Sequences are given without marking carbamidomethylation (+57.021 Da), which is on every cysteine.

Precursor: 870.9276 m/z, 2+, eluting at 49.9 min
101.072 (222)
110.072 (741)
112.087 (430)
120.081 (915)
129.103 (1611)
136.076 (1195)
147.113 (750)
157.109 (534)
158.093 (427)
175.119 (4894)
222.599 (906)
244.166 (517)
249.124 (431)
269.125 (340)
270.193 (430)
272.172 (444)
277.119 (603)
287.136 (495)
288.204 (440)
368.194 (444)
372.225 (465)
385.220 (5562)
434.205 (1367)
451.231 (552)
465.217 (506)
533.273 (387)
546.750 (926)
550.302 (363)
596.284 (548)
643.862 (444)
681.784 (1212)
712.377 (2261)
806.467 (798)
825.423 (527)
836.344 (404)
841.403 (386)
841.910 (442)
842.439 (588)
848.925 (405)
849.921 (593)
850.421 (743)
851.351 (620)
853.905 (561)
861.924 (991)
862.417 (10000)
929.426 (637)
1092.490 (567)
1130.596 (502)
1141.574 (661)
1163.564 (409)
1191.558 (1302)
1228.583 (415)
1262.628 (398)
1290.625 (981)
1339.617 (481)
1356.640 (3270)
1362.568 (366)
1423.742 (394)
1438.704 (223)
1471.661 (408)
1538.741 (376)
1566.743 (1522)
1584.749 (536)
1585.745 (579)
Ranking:
  RLDQCQQYVVFER: secure
Mods: only the fixed ones
Molecular formula: C75H117N23O23S
Theoretical neutral mass: 1739.8413 Da
Error: -0.4 ppm
Bonds covered: 9 of 12
Neutral mass: 1739.841 Da
Stretches of unproven order: C5-Q7, F11-E12
Assignments:
101.072 (222) imm Q
110.072 (741) ?
112.087 (430) imm R-NH3
120.081 (915) imm F
129.103 (1611) ?
136.076 (1195) imm Y
147.113 (750) ?
157.109 (534) y1-H2O
158.093 (427) y1-NH3
175.119 (4894) y1
222.599 (906) ?
244.166 (517) ?
249.124 (431) int FE-CO
269.125 (340) ?
270.193 (430) b2
272.172 (444) ?
277.119 (603) int FE
287.136 (495) y2-NH3
288.204 (440) ?
368.194 (444) b3-NH3
372.225 (465) ?
385.220 (5562) b3
434.205 (1367) y3-NH3
451.231 (552) y3
465.217 (506) b7++
533.273 (387) y4-NH3
546.750 (926) b8++
550.302 (363) y4
596.284 (548) b9++
643.862 (444) ?
681.784 (1212) ?
712.377 (2261) ?
806.467 (798) ?
825.423 (527) ?
836.344 (404) ?
841.403 (386) ?
841.910 (442) ?
842.439 (588) ?
848.925 (405) ?
849.921 (593) ?
850.421 (743) ?
851.351 (620) ?
853.905 (561) ?
861.924 (991) precursor-H2O++
862.417 (10000) precursor-NH3++
929.426 (637) b7
1092.490 (567) b8
1130.596 (502) ?
1141.574 (661) ?
1163.564 (409) a9
1191.558 (1302) b9
1228.583 (415) y9
1262.628 (398) a10
1290.625 (981) b10
1339.617 (481) y10-NH3
1356.640 (3270) y10
1362.568 (366) ?
1423.742 (394) ?
1438.704 (223) ?
1471.661 (408) y11
1538.741 (376) a12
1566.743 (1522) b12
1584.749 (536) y12
1585.745 (579) y12 M+1

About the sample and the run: This sample is of Homo sapiens origin. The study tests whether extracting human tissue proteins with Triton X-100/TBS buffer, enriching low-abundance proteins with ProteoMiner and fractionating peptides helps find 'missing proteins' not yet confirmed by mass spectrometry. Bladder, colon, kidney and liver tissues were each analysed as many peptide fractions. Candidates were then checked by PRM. Recorded for this sample: material: bladder tissue; method: LC-MS/MS, Q Exactive HF. Proteolytic enzyme: trypsin. Fragmented using HCD.